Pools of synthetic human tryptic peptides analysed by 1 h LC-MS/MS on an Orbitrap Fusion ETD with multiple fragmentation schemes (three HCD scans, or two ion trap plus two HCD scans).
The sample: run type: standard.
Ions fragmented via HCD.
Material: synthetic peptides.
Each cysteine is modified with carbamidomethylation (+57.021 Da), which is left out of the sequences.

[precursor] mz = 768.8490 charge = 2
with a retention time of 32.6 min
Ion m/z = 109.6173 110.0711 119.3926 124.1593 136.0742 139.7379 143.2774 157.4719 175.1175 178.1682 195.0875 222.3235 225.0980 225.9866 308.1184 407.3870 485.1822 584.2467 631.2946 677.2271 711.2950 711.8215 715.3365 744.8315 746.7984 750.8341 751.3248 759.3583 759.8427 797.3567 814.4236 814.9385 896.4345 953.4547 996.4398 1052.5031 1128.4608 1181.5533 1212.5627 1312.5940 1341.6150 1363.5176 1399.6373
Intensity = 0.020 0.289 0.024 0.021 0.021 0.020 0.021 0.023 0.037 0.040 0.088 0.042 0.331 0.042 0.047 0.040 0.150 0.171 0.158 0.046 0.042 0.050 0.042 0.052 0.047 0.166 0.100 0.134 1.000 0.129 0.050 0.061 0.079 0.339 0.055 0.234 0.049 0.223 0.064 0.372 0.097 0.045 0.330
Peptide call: HSMEVGVCVEAYR
How sure: firm
Mods: only the fixed ones | Molecular formula: C64H101N19O21S2 | Calculated monoisotopic mass: 1535.6861 Da | Precursor mass error: -1.7 ppm | Matched intensity: 70% | Bond coverage: 9 of 12 | Neutral mass: 1535.683 Da
What each peak is: 110.07 H immonium, 136.07 Y immonium, 175.12 y1, 225.10 b2, 485.18 b4, 584.25 b5, 759.84 prec-H2O^2, 797.36 y6, 896.43 y7, 953.45 y8, 1052.50 y9, 1128.46 b10, 1181.55 y10, 1312.59 y11, 1399.64 y12